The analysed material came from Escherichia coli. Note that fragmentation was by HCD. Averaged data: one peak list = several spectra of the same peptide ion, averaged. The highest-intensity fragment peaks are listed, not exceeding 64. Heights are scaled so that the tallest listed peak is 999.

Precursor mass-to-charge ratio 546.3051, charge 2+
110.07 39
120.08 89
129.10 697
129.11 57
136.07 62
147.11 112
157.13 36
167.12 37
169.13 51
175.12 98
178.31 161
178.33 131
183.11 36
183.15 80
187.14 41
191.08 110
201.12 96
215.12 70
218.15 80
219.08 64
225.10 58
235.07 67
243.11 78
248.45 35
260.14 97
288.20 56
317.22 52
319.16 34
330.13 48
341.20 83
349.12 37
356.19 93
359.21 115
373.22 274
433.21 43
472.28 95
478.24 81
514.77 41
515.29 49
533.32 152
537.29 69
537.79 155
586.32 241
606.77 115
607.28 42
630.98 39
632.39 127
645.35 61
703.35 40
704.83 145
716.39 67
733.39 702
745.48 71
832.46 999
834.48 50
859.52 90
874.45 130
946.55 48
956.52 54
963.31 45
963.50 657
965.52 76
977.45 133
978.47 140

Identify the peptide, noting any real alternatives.
KMVFNVPTR [99%]

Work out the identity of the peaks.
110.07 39 ?
120.08 89 imm(F)
129.10 697 ?
129.11 57 imm(R)
136.07 62 ?
147.11 112 ?
157.13 36 ?
167.12 37 ?
169.13 51 ?
175.12 98 y1
178.31 161 ?
178.33 131 ?
183.11 36 ?
183.15 80 ?
187.14 41 ?
191.08 110 ?
201.12 96 ?
215.12 70 ?
218.15 80 ?
219.08 64 ?
225.10 58 ?
235.07 67 ?
243.11 78 b2-NH3
248.45 35 ?
260.14 97 b2
288.20 56 ?
317.22 52 ?
319.16 34 ?
330.13 48 ?
341.20 83 b3-H2O
349.12 37 ?
356.19 93 y3-NH3
359.21 115 b3
373.22 274 y3
433.21 43 ?
472.28 95 y4
478.24 81 ?
514.77 41 ?
515.29 49 ?
533.32 152 ?
537.29 69 precursor-H2O++
537.79 155 precursor-NH3++
586.32 241 y5
606.77 115 ?
607.28 42 ?
630.98 39 ?
632.39 127 ?
645.35 61 ?
703.35 40 ?
704.83 145 ?
716.39 67 ?
733.39 702 y6
745.48 71 ?
832.46 999 y7
834.48 50 ?
859.52 90 ?
874.45 130 ?
946.55 48 ?
956.52 54 ?
963.31 45 ?
963.50 657 y8
965.52 76 ?
977.45 133 ?
978.47 140 ?

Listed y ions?
y1, y3, y4, y5, y6, y7 and y8.